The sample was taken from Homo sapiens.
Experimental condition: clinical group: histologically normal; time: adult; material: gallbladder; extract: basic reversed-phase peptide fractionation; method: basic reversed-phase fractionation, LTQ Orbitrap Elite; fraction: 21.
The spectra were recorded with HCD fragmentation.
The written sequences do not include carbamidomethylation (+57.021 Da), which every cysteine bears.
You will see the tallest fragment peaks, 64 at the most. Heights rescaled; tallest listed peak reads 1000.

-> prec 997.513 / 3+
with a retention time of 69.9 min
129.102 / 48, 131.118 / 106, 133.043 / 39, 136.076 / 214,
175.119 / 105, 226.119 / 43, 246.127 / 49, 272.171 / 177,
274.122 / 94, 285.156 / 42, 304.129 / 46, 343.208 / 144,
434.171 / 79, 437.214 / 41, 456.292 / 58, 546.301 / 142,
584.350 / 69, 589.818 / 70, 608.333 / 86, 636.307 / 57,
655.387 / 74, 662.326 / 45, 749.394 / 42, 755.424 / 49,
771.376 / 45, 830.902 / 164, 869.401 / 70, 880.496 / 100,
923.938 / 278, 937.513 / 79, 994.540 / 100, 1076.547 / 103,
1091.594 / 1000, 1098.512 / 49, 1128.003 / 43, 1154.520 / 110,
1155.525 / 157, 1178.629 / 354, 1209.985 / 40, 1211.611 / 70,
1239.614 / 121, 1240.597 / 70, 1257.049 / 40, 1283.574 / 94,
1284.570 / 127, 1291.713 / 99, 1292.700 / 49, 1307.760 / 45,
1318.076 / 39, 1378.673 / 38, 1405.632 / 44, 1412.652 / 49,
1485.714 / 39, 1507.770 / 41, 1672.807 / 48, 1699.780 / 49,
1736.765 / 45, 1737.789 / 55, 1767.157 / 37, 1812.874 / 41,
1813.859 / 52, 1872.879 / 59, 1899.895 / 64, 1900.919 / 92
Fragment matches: 175.119 y1 +R, 272.171 y2 +P, 343.208 y3 +A, 456.292 y4 +I, 584.350 y5 +Q, 655.387 y6 +A, 880.496 y8 +PQ, 937.513 y9 +G, 994.540 y10 +G, 1091.594 y11 +P, 546.301 y11²⁺, 1178.629 y12 +S, 589.818 y12²⁺, 1291.713 y13 +L, 1076.547 b10, 1239.614 b11 +Y, 1812.874 b18, 304.129 b3-H2O, 662.326 b12-NH3²⁺, 1211.611 a11, 226.119 int. PQ, 437.214 int. PGGPQ, 136.076 immonium Y
ID: ASYPPRGFSLYTGSSGALSPGGPQAQIAPR [90%]
PTMs: none
Molecular formula: C133H204N38O41
Calculated mass: 2989.5046 Da
Share of listed intensity explained: 54%
Bond coverage: 14 of 29
Protein: EMILIN-1 (EMILIN1, Q9Y6C2)
Location: 22-51
Neutral mass: 2989.517 Da
Order not shown by the fragments: A1-L10, T12-A17, P23-Q24